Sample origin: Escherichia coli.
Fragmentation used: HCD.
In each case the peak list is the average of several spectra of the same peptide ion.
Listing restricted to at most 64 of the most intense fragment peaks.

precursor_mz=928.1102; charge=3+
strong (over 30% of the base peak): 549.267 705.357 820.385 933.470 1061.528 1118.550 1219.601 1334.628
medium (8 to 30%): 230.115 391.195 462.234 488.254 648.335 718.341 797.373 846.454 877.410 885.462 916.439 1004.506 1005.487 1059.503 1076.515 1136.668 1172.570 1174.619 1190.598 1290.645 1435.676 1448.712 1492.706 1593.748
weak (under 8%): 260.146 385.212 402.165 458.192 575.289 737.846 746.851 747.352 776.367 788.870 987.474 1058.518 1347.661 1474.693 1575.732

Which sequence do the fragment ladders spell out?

Converting the precursor at m/z 928.1102 (3+) to neutral mass gives 2781.309 Da.

Reading the y ions from the C-terminus, with water plus a proton (19.018) as the start:
y(n) 391.195: +372.177 = tentatively W + W
y(n) 462.234: +71.039 = A
y(n) 549.267: +87.033 = S
y(n) 648.335: +99.068 = V
y(n) 705.357: +57.022 = G
y(n) 820.385: +115.028 = D
y(n) 933.470: +113.085 = L/I
y(n) 1004.506: +71.036 = A
y(n) 1061.528: +57.022 = G
y(n) 1118.550: +57.022 = G
y(n) 1219.601: +101.051 = T
y(n) 1334.628: +115.027 = tentatively D
y(n) 1435.676: +101.048 = T
y(n) 1492.706: +57.030 = G
y(n) 1593.748: +101.042 = T
From the last y ion up to MH+: 1188.57 = a stretch of undetermined residues

The b-ion series, read from the N-terminus, with a start of 1.007 (one proton):
b2 260.146: +259.139 = possibly K + M (order not shown)
b4 488.254: +228.108 = possibly D + L/I, or E + V, or M + P (order not shown)
b5 575.289: +87.035 = S
b7 776.367: +201.078 = possibly N + S (order not shown)
b8 877.410: +101.043 = T
b10 1076.515: +199.105 = possibly A + Q (order not shown)
b12 1290.645: +214.130 = possibly L/I + T (order not shown)
b13 1347.661: +57.016 = G
b14 1448.712: +101.051 = T

From b 1076.515, y 1593.748 and the neutral mass: 113.06 = L/I

That gives [259.139 Da][228.108 Da]S[201.078 Da]T[199.105 Da]LTGT[115.027 Da]TGGALDGVSA[372.177 Da]; these steps do not settle the rest. L = Leu or Ile.

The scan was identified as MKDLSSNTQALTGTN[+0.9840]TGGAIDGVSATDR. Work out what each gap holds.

Gap 259.139 -> MK (259.135)
Gap 228.108 -> DL (228.111)
Gap 201.078 -> SN (201.075)
Gap 199.105 -> QA (199.096)
Gap 115.027 -> N[+0.9840] (115.027)
Gap 372.177 -> TDR (372.176)
Its calculated mass is 2781.309 Da, and the precursor gives 2781.309.

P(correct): 99%
Marked peaks: 230.115: internal TQ, 260.146: b2, 385.212: internal IDGV, 391.195: y3, 462.234: y4, 488.254: b4, 549.267: y5, 575.289: b5, 648.335: y6, 705.357: y7, 718.341: y15++, 737.846: y16-H2O++, 746.851: y16++, 747.352: y16++ iso1, 776.367: b7, 788.870: y17-NH3++, 797.373: y17++, 820.385: y8, 877.410: b8, 916.439: y9-NH3, 933.470: y9, 1004.506: y10, 1061.528: y11, 1076.515: b10, 1118.550: y12, 1172.570: b11-NH3, 1219.601: y13, 1290.645: b12, 1334.628: y14, 1347.661: b13, 1435.676: y15, 1448.712: b14, 1474.693: y16-H2O, 1492.706: y16, 1575.732: y17-H2O, 1593.748: y17